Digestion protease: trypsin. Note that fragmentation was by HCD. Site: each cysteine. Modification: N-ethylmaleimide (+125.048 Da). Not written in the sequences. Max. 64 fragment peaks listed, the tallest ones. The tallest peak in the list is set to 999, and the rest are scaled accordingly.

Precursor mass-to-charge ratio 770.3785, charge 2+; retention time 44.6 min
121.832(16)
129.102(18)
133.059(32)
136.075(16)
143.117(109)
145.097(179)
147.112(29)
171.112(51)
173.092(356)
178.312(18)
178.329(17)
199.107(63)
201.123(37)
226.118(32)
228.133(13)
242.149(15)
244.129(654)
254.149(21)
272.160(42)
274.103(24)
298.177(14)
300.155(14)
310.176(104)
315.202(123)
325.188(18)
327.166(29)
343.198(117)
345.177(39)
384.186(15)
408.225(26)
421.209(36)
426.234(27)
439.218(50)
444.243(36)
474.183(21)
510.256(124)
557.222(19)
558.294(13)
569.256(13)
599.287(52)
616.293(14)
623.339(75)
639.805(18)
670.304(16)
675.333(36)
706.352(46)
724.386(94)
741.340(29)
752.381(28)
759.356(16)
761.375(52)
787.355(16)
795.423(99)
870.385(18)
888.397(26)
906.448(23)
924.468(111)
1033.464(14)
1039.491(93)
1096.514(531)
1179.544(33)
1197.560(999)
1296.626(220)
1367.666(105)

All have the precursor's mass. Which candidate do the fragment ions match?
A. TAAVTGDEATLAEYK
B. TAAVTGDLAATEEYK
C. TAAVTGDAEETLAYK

A; TAAVTGDEATLAEYK. The number of matched b and y ions is 19 for A, 15 for B and 15 for C.

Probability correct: 0.99
Marked peaks: 147.112 y1, 310.176 y2, 439.218 y3, 510.256 y4, 623.339 y5, 724.386 y6, 795.423 y7, 924.468 y8, 1039.491 y9, 1096.514 y10, 1197.560 y11, 599.287 y11^2, 1296.626 y12, 1367.666 y13, 173.092 b2, 244.129 b3, 343.198 b4, 444.243 b5, 616.293 b7, 129.102 y1-H2O, 421.209 y3-H2O, 906.448 y8-H2O, 1179.544 y11-H2O, 675.333 y13-H2O^2, 226.118 b3-H2O, 325.188 b4-H2O, 426.234 b5-H2O, 145.097 a2, 315.202 a4, 761.375 parent-H2O^2, 143.117 internal-AV-CO, 171.112 internal-AV, 201.123 internal-VT, 242.149 internal-AAV, 254.149 internal-AVT-H2O, 272.160 internal-AVT, 274.103 internal-TGD, 136.075 immonium Y